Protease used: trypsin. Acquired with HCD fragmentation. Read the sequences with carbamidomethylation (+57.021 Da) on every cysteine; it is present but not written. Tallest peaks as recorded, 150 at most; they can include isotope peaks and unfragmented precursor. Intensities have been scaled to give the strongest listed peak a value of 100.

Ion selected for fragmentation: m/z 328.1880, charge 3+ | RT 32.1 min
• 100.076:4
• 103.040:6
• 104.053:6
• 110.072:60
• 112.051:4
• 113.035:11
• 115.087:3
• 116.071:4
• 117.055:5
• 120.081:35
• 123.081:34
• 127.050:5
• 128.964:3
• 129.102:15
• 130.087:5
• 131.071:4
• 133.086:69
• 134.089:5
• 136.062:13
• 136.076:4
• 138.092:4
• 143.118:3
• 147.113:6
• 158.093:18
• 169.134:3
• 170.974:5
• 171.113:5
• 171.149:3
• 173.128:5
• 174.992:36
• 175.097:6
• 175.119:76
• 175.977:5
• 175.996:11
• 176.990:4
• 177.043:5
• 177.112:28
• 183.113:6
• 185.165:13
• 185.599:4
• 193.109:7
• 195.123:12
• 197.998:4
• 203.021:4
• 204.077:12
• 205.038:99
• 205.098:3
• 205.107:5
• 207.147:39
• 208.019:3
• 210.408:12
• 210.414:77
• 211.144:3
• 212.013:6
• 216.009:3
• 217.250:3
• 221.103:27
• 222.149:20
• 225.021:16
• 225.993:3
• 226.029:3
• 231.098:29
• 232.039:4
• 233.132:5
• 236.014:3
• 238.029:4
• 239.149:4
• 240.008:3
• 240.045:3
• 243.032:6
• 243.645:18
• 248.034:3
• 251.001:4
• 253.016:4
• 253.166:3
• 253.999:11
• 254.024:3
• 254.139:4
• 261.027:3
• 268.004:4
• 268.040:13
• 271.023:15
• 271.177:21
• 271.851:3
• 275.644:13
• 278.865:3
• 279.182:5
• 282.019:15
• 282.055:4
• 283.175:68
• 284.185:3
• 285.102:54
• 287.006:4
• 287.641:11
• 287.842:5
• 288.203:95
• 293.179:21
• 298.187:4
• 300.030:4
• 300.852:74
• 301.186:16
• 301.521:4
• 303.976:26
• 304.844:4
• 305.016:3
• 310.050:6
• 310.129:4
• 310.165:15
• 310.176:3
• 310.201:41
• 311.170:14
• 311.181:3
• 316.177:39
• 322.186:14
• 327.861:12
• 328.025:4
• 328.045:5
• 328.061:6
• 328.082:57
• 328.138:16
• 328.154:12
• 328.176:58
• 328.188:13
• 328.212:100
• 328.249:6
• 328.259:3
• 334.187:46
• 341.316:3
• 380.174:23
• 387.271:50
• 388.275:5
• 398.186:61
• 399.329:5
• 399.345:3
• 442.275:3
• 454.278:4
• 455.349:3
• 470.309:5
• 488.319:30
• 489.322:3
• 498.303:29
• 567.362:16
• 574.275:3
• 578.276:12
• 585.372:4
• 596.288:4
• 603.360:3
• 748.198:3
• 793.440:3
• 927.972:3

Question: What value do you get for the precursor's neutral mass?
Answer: With 1.00728 as the proton mass, (m/z − 1.00728) × 3 = 981.542 Da.

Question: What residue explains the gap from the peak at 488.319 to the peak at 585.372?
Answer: Spacing 97.053 -> proline (P), residue mass 97.053.

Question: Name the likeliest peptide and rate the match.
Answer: HM[Oxidation]LPTVLR
Estimated confidence: 0.99

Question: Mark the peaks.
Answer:
288.203 y2
175.119 y1
398.186 b3
110.072 immonium H
285.102 b2
387.271 y3
334.187 b3-CH4SO
488.319 y4
221.103 b2-CH4SO
380.174 b3-H2O
271.177 y2-NH3
158.093 y1-NH3
567.362 y5-H2O
322.186 precursor-H2O 3+
328.188 precursor 3+
578.276 b5-H2O
104.053 immonium M
470.309 y4-H2O
388.275 y3 iso1
596.288 b5
585.372 y5
284.185 y5-H2O 2+
489.322 y4 iso1

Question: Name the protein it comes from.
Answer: Serine/threonine-protein phosphatase 2A 65 kDa regulatory subunit A alpha isoform (Ppp2r1a, Q76MZ3), residues 520 to 527.

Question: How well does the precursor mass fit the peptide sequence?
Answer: The theoretical m/z is 328.1883, which gives an error of -0.8 ppm.

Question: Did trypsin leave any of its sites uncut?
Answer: Zero missed sites.